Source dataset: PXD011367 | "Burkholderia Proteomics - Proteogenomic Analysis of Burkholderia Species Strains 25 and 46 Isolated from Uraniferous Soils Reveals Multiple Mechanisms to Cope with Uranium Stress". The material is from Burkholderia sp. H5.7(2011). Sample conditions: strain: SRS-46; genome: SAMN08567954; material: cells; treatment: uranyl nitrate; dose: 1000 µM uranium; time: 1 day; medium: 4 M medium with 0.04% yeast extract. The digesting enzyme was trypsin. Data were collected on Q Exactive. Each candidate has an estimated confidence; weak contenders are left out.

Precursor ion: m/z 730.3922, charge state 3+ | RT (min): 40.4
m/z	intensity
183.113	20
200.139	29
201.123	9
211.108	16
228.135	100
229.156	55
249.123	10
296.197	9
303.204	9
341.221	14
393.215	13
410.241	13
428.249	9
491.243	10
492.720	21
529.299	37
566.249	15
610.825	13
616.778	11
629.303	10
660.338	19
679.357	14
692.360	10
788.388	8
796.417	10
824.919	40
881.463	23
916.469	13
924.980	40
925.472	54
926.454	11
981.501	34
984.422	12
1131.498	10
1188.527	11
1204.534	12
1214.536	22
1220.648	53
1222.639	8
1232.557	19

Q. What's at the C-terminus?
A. K, lysine.

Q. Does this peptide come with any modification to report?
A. No, none to report.

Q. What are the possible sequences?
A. LNLSLGFSHPVVHQMPEGVK (0.99)

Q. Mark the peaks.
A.
* 303.20 = y_3
* 529.30 = y_5
* 660.34 = y_6
* 788.39 = y_7
* 925.47 = y_8
* 1220.65 = y_11
* 610.83 = y_11 2+
* 679.36 = y_12 2+
* 796.42 = y_14 2+
* 824.92 = y_15 2+
* 881.46 = y_16 2+
* 924.98 = y_17 2+
* 981.50 = y_18 2+
* 228.14 = b_2
* 341.22 = b_3
* 428.25 = b_4
* 229.16 = y_2-NH3
* 916.47 = y_17-NH3 2+
* 211.11 = b_2-NH3
* 410.24 = b_4-H2O
* 200.14 = a_2
* 183.11 = internal LS-H2O
* 201.12 = internal LS
* 296.20 = internal PVV
* 692.36 = internal PVVHQM

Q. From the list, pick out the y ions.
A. y3, y5, y6, y7, y8, y11, y12, y14, y15, y16, y17 and y18.

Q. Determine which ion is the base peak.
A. m/z 228.135 = b_2; the first 2 residues (LN), charge 1+.

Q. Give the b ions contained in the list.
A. b2, b3 and b4.